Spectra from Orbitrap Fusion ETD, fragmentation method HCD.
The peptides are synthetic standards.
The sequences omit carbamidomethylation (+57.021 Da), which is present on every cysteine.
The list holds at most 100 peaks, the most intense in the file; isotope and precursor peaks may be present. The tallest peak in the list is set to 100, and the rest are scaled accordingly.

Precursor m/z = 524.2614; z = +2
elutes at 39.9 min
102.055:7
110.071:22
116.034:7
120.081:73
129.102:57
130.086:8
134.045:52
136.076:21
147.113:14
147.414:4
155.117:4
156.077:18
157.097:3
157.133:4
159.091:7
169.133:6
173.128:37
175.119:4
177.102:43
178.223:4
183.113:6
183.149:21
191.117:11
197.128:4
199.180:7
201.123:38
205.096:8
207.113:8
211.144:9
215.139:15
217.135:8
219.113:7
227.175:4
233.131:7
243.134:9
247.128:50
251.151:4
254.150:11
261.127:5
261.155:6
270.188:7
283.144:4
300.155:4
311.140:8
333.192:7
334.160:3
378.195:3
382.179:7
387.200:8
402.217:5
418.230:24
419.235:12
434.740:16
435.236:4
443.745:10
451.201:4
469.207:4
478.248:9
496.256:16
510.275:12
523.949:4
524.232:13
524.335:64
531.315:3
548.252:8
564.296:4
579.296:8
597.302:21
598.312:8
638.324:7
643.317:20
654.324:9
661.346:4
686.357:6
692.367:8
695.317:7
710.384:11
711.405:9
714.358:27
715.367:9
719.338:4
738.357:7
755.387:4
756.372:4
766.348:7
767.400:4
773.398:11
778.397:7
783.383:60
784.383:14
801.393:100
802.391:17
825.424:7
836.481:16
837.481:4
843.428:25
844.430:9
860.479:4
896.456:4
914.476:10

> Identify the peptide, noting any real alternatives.
GFKYFASLD
P(correct): 99%

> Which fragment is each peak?
134.045 is y1 +D; 247.128 is y2 +L; 334.160 is y3 +S; 843.428 is y7; 205.096 is b2 +GF; 333.192 is b3 +K; 496.256 is b4 +Y; 643.317 is b5 +F; 714.358 is b6 +A; 801.393 is b7 +S; 914.476 is b8 +L; 116.034 is y1-H2O; 478.248 is b4-H2O; 783.383 is b7-H2O; 896.456 is b8-H2O; 177.102 is a2; 686.357 is a6; 773.398 is a7; 173.128 is internal SL-CO; 183.113 is internal SL-H2O; 191.117 is internal FA-CO; 201.123 is internal SL; 219.113 is internal FA; 283.144 is internal YF-CO; 311.140 is internal YF; 382.179 is internal YFA; 419.235 is internal FASL; 469.207 is internal YFAS; 510.275 is internal KYFA; 120.081 is F immonium; 136.076 is Y immonium; 715.367 is b6 M+1; 784.383 is b7-H2O M+1; 802.391 is b7 M+1; 844.430 is y7 M+1

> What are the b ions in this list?
b2, b3, b4, b5, b6, b7 and b8.